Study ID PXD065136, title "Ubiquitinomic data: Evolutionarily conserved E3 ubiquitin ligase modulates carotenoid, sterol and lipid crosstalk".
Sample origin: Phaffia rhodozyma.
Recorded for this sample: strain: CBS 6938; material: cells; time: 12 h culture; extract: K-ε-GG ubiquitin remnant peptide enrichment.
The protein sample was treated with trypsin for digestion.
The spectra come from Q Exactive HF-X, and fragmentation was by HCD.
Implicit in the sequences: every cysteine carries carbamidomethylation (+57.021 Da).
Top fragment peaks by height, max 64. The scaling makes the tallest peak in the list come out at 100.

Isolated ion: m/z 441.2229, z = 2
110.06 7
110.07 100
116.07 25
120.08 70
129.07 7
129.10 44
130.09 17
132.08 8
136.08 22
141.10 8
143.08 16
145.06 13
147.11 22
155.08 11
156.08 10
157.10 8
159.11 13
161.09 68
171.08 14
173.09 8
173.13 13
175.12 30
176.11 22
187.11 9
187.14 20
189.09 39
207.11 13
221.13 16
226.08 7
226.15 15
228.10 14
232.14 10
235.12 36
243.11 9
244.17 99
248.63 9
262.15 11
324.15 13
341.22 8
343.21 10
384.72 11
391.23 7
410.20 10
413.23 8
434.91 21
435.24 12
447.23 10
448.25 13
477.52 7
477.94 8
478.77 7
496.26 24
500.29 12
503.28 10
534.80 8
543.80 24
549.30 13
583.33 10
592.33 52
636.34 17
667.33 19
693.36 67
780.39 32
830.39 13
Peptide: TSGSTGFPK (confident, 99%)
Calculated mass: 880.4290 Da; Mass error: +2.5 ppm; Share of listed intensity explained: 42%; Cleavages seen: 8 of 8; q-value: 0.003; Taxon: Phaffia rhodozyma; Neutral mass: 880.431 Da; Residues the ladder does not order: none
What each peak is: 120.08 [F immonium], 129.10 [y(1)-H2O], 130.09 [y(1)-NH3], 147.11 [y(1)], 161.09 [a(2)], 171.08 [b(2)-H2O], 189.09 [b(2)], 226.15 [y(2)-H2O], 228.10 [b(3)-H2O], 244.17 [y(2)], 391.23 [y(3)], 448.25 [y(4)], 549.30 [y(5)], 636.34 [y(6)], 693.36 [y(7)], 780.39 [y(8)]